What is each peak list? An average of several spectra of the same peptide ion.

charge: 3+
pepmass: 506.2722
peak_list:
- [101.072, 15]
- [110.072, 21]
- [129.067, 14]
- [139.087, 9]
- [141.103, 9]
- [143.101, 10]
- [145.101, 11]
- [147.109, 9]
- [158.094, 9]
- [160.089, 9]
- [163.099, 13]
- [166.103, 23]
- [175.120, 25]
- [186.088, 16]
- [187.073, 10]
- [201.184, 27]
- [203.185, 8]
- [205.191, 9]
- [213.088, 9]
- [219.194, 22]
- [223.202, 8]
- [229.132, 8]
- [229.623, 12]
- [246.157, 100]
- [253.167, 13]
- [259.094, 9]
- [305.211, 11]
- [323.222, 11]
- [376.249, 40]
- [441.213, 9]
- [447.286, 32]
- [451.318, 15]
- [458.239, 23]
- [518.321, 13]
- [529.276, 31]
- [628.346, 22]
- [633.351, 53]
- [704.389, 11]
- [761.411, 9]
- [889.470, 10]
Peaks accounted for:
mz,ion
101.072,Q immonium
129.067,int. AG
158.094,y1-NH3
175.120,y1
186.088,int. GQ
187.073,int. AD
213.088,int. PD
229.132,y2-NH3
229.623,y4 2+
246.157,y2
305.211,tag ion
376.249,b1
441.213,y4-NH3
447.286,b2
458.239,y4
518.321,b3
529.276,y5
628.346,y6
633.351,b4
704.389,b5
761.411,b6
889.470,b7
Assignment: (itraq8)-AAADAGQVAPDAR - very strong
Matched intensity: 67% | Source protein: Uncharacterized protein YbgS (ybgS, P0AAV6)

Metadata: The sample was obtained from Escherichia coli. The method of fragmentation was HCD.